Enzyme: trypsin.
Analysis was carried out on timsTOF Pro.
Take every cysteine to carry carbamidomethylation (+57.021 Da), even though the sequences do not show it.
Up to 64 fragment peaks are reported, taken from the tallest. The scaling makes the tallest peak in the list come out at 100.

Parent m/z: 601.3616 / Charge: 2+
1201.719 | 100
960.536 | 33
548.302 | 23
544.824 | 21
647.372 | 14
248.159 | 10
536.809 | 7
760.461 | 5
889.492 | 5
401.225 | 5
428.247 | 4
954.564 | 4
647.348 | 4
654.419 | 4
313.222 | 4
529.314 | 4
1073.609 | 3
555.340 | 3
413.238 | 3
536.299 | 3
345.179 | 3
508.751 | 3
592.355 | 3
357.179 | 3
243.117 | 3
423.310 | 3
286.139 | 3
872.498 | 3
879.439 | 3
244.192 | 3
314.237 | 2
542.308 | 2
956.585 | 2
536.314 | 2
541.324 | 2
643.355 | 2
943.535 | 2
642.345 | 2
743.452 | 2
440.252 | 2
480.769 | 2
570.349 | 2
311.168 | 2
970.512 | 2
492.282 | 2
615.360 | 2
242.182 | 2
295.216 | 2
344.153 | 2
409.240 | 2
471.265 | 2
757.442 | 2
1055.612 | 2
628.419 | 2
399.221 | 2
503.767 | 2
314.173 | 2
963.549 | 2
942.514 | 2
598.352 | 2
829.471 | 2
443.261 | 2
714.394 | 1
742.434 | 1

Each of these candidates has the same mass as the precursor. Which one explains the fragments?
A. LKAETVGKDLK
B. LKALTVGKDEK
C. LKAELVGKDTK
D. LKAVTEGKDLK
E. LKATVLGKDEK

C, namely LKAELVGKDTK. Matched ions (b and y): 9 for A, 7 for B, 14 for C, 8 for D and 7 for E.

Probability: 99%
Fragment matches:
1201.719  parent
960.536  y(9)
548.302  y(5)
544.824  y(10)++
647.372  y(6)
248.159  y(2)
760.461  y(7)
889.492  y(8)
954.564  b(9)
654.419  b(6)
313.222  b(3)
555.340  b(5)
413.238  AELV internal
536.299  y(10)-NH3++
345.179  y(3)-H2O
592.355  parent-H2O++
480.769  y(9)++
242.182  b(2)
295.216  b(3)-H2O
1055.612  b(10)
399.221  ELVG internal
314.173  AEL internal
942.514  y(9)-H2O
742.434  y(7)-H2O